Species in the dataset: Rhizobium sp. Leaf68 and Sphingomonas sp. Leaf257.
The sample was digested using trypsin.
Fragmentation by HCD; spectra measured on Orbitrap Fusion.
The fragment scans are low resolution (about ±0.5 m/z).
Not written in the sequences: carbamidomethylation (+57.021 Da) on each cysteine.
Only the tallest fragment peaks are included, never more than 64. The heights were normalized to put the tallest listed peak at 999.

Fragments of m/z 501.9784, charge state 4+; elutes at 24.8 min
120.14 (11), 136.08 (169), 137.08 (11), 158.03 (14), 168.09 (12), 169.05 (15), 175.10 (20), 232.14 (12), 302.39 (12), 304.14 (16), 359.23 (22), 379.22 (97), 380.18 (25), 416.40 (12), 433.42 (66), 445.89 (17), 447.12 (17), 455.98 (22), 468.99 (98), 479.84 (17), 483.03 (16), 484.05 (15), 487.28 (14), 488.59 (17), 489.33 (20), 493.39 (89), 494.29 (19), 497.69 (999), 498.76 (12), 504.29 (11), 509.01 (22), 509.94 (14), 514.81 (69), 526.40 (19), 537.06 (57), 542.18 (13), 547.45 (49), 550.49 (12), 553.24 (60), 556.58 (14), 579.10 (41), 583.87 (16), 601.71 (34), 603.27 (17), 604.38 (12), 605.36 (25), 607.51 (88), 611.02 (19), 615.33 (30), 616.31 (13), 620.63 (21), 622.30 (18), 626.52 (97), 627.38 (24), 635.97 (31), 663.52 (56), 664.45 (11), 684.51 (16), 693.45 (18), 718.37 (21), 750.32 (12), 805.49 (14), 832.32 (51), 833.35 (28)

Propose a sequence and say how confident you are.
QGYDRDNYGASRQDFGR
Confidence: confident, 99%
Other contenders: none

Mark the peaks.
136.08  imm(Y)
468.99  y8 2+
626.52  y16 3+
379.22  y3
607.51  y15 3+
514.81  y13 3+
433.42  y7 2+
832.32  b7-NH3
579.10  y10 2+
635.97  y11 2+
833.35  b7-NH3 isotope
380.18  y3 isotope
718.37  b6-NH3
175.10  y1

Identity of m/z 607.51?
The identity of the m/z 607.51 peak is y15 3+: the last 15 residues (YDRDNYGASRQDFGR), charge 3+.

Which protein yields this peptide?
DUF2171 domain-containing protein (N4G62_07690, A0ABU5LPN5, Sphingomonas sanguinis), residues 75 to 91.

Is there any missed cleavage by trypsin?
The missed-cleavage count is 2, with no cut after R5 and R12.